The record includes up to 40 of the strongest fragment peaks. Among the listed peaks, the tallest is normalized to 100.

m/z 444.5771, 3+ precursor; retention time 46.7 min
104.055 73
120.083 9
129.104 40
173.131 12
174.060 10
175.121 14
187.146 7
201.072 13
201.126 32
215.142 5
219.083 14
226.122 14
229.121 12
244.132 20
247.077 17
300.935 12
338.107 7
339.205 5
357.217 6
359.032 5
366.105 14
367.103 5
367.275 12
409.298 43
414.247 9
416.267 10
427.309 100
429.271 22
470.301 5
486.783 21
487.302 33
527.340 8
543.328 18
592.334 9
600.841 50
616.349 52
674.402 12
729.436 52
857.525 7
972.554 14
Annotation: 175.121: y1, 416.267: y3, 487.302: y4, 616.349: y5, 729.436: y6, 857.525: y7, 429.271: y7^2+, 972.554: y8, 486.783: y8^2+, 543.328: y9^2+, 600.841: y10^2+, 247.077: b2, 592.334: y10-NH3^2+, 219.083: a2, 201.126: DI-CO internal, 229.121: DI internal, 244.132: DK internal, 357.217: IDK internal, 470.301: IDKL internal, 104.055: Imm-M
Hits:
* MDIDKLEAQIR (confidence 0.99)
Modifications: none | Chemical formula: C56H98N16O19S | Theoretical neutral mass: 1330.6915 Da | Matched intensity: 58% | Bonds covered: 9 of 10 | Observed mass: 1330.709 Da | Residues the ladder does not order: Q9-I10

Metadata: The digestion used trypsin. Instrument used: Q Exactive HF-X. Fragmentation used: HCD.